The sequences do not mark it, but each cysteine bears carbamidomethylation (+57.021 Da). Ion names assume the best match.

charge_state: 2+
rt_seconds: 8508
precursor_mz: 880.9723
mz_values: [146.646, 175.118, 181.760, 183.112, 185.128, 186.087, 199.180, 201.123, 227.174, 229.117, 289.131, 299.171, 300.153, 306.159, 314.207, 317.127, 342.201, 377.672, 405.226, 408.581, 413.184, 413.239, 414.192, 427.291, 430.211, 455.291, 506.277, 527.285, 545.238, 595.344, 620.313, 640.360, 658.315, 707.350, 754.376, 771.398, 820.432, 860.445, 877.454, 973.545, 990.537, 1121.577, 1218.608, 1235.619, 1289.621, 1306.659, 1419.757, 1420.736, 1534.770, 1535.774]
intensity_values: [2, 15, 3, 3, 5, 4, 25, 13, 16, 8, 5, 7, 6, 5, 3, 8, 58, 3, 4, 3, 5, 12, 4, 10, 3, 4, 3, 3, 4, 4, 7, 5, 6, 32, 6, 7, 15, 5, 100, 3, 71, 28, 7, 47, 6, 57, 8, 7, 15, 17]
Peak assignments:
175.118 y1 +R
306.159 y2 +M
405.226 y3 +V
506.277 y4 +T
620.313 y5 +N
707.350 y6 +S
820.432 y7 +L
877.454 y8 +G
990.537 y9 +L
1121.577 y10 +M
1235.619 y11 +N
1306.659 y12 +A
1534.770 y14 +DI
227.174 b2 +IL
342.201 b3 +D
640.360 b6 +IAN
771.398 b7 +M
289.131 y2-NH3
1289.621 y12-NH3
754.376 b7-NH3
199.180 a2
314.207 a3
183.112 internal-LS-H2O
185.128 internal-IA
186.087 internal-AN
201.123 internal-LS
229.117 internal-LD
299.171 internal-IAN
300.153 internal-DIA
317.127 internal-ANM
413.239 internal-LDIA
430.211 internal-IANM
1535.774 y14 13C
Proposed sequence: ILDIANMLGLSNTVMR, 0.99
Modified residues: none; Elemental formula: C75H133N21O23S2; Mass error: -1.4 ppm; Backbone bonds with an ion: 14 of 15; From protein: Golgi SNAP receptor complex member 2 (GOSR2, O14653); Location: 165-180

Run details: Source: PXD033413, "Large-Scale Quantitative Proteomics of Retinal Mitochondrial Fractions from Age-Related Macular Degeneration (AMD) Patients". Biological source: Homo sapiens. Recorded for this sample: material: retinal pigment epithelium, organelle-enriched fraction; clinical group: no AMD (Minnesota Grading System stage 1). The protease here was trypsin. Run on Orbitrap Fusion Lumos.